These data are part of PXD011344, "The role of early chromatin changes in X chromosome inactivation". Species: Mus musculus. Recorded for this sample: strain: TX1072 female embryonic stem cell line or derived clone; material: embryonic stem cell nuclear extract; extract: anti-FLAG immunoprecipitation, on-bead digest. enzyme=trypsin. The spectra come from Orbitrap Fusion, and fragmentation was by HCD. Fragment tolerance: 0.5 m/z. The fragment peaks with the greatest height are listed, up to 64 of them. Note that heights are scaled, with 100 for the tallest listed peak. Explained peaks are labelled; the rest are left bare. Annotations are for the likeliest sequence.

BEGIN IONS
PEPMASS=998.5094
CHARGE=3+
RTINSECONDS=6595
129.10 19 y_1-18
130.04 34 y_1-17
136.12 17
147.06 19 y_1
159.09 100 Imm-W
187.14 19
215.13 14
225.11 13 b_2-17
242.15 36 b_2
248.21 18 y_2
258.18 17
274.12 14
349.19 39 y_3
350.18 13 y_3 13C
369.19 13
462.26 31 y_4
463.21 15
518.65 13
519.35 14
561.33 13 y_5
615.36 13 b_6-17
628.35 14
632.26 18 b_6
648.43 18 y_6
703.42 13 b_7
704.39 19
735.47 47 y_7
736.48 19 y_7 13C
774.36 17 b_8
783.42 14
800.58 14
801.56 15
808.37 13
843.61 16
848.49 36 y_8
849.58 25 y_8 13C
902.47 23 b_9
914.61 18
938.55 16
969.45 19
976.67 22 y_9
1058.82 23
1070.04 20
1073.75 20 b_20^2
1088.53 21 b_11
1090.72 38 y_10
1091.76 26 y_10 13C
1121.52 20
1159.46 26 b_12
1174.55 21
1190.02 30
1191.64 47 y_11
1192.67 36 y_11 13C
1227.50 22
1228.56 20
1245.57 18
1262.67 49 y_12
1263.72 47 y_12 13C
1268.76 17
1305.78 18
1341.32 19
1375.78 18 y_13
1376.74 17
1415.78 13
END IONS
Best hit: LQFGGEAAQGEAWSWLATNQLSSVITTK (0.99)
Calculated mass: 2992.4931 Da
Precursor error: +4.4 ppm
Matched intensity: 62%
Bonds covered: 20 of 27
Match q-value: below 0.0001
Protein: Nuclear pore complex protein Nup160 (Nup160, Q9Z0W3)
Protein positions: 1219-1246
Taxon: Mus musculus
Order taken from the database: L1-Q2, F3-E6, G10-E11, W13-W15